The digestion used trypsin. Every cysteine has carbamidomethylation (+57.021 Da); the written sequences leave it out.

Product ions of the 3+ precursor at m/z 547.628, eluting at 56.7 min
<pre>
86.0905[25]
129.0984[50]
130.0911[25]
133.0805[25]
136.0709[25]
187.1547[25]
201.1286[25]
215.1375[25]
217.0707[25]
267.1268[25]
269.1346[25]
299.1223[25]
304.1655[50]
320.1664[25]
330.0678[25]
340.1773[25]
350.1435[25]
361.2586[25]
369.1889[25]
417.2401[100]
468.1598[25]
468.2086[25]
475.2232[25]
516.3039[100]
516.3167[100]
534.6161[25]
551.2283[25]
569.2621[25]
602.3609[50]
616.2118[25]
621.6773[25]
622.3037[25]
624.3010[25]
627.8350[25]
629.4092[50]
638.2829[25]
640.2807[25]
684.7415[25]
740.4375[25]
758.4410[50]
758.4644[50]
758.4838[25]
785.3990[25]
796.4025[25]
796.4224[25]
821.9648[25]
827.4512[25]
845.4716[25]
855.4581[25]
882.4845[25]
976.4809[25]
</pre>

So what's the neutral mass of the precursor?
In daltons, 1639.862, from (m/z − 1.00728) × 3.

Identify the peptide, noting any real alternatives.
ELYYAGVSEIVIER
Confidence in the match: 99%

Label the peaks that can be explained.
{"y2": 304.1655, "y3": 417.2401, "y4": 516.3167, "y5": 629.4092, "y6": 758.4410, "y7": 845.4716, "b4": 569.2621, "b7": 796.4025, "y6-H2O": 740.4375, "y7-H2O": 827.4512, "a2": 215.1375}

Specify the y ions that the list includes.
y2, y3, y4, y5, y6 and y7.

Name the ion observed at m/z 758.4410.
m/z 758.4410: y6, the last 6 residues (EIVIER), charge 1+.

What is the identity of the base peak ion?
Ion y3 is the peak at m/z 417.2401: the last 3 residues (IER), charge 1+.